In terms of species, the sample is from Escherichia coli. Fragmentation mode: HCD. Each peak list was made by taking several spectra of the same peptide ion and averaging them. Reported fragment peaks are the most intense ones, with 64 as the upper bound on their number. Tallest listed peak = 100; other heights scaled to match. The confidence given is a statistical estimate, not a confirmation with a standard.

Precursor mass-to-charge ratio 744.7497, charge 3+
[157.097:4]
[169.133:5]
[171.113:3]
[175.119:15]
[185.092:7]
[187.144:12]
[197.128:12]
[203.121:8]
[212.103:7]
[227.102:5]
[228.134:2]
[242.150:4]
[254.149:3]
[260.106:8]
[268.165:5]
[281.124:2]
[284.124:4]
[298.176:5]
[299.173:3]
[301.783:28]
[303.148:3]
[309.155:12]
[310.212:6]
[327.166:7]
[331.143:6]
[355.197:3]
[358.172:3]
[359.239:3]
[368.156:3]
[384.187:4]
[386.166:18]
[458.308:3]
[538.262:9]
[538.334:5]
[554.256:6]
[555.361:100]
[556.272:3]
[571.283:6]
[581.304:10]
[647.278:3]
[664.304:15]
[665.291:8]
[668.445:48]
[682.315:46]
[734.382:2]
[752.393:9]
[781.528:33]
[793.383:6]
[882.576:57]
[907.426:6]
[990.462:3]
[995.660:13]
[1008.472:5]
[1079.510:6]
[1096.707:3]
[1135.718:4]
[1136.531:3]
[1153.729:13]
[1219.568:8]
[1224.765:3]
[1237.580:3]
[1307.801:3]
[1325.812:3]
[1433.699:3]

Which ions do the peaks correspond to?
157.097: a2, 169.133: int(PV-CO), 171.113: int(VA), 175.119: y1, 185.092: b2, 197.128: int(PV), 212.103: int(PN), 268.165: int(PVA), 281.124: b3-H2O, 309.155: int(PQT-H2O), 310.212: int(LPV), 327.166: int(PQT), 358.172: a4, 359.239: y3, 368.156: b4-H2O, 384.187: int(SPAQ), 386.166: b4, 458.308: y4, 538.334: y5-NH3, 554.256: b6, 555.361: y5, 556.272: int(PQTAGT), 664.304: b7-H2O, 665.291: b7-NH3, 668.445: y6, 682.315: b7, 781.528: y7, 882.576: y8, 907.426: b9, 990.462: b10-H2O, 995.660: y9, 1008.472: b10, 1079.510: b11, 1096.707: y10, 1135.718: y11-H2O, 1136.531: b12, 1153.729: y11, 1219.568: b13-H2O, 1224.765: y12, 1237.580: b13, 1307.801: y13-H2O, 1325.812: y13, 1433.699: b15-H2O

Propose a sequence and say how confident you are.
SPNSPAQPQTAGTLTLLPVALR
Certainty: confident, 99%
Competing matches: none in contention

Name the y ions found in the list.
y1, y3, y4, y5, y6, y7, y8, y9, y10, y11, y12 and y13.

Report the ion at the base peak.
Ion: y5. m/z: 555.361. Corresponds to the last 5 residues (PVALR), charge 1+.

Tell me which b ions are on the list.
b2, b4, b6, b7, b9, b10, b11, b12 and b13.